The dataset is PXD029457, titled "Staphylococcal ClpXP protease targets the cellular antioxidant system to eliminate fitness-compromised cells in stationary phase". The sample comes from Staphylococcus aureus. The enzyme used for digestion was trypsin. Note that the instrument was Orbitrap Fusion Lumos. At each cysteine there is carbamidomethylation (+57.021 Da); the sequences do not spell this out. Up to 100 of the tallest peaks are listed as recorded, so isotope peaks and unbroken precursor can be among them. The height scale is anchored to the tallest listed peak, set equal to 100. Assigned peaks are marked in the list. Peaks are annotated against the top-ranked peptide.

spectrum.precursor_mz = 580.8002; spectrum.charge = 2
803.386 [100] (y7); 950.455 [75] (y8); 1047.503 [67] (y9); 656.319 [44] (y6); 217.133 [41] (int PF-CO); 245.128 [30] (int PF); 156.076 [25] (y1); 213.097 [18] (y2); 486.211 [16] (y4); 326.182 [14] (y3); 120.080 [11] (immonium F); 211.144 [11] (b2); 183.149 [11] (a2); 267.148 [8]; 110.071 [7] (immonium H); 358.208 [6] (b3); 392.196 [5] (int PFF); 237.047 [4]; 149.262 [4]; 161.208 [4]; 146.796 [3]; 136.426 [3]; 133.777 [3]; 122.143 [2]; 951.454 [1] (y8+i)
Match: IPFFGICLGH (confidence 99%)
Calculated mass: 1159.5848 Da; Error: +0.9 ppm; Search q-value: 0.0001; Protein: Carbamoyl phosphate synthase small chain (carA, P63729); Peptide ends: one end was not made by the enzyme